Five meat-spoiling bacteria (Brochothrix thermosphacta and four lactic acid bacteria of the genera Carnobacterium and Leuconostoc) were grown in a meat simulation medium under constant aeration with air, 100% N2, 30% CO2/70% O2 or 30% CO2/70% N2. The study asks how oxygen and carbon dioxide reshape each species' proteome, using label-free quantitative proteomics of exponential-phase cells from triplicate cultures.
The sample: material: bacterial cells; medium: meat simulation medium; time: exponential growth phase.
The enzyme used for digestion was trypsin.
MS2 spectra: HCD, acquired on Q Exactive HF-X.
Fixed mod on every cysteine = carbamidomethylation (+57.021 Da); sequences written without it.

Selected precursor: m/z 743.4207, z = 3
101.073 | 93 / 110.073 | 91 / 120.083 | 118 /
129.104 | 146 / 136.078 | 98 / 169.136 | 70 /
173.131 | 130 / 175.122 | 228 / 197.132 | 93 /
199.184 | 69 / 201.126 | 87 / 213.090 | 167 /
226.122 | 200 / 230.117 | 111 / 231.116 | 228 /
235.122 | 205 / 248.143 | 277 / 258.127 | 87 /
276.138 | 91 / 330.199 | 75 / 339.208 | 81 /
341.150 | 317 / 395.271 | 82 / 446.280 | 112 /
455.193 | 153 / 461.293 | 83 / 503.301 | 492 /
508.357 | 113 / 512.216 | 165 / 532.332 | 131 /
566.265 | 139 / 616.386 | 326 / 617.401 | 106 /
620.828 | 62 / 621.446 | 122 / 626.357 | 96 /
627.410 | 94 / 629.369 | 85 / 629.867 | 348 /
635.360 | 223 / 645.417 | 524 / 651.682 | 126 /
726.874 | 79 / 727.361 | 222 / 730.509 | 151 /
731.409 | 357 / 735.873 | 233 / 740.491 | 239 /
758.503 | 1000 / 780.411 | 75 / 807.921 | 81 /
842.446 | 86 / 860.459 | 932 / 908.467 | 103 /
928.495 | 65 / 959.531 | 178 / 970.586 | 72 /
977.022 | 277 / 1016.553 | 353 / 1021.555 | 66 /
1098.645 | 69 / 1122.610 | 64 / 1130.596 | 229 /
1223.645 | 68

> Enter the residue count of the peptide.
Its length is 21 residues.

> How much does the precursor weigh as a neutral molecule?
2227.240 Da, which is the difference m/z − 1.00728 multiplied by 3.

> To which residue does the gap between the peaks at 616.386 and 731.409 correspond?
The distance between the peaks is 115.023, which fits the residue mass of aspartate (D), 115.027.

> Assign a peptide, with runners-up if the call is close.
HPIIALLPDQNGVEDLGGTLR
ID confidence: 99%
Other possibilities: -

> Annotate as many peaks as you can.
175.122 y1 | 446.280 y4 | 503.301 y5 | 616.386 y6 | 731.409 y7 | 860.459 y8 | 959.531 y9 | 1016.553 y10 | 1130.596 y11 | 735.873 y14++ | 235.122 b2 | 461.293 b4 | 532.332 b5 | 645.417 b6 | 758.503 b7 | 970.586 b9 | 1098.645 b10 | 635.360 b12++ | 842.446 y8-H2O | 620.828 y12-H2O++ | 726.874 y14-H2O++ | 727.361 y14-NH3++ | 330.199 b3-H2O | 627.410 b6-H2O | 740.491 b7-H2O | 626.357 b12-H2O++ | 730.509 a7 | 213.090 internal PD | 341.150 internal PDQ | 395.271 internal PIIA | 455.193 internal PDQN | 508.357 internal PIIAL | 512.216 internal PDQNG | 621.446 internal PIIALL | 101.073 imm(Q) | 110.073 imm(H)

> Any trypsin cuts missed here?
No missed cleavages.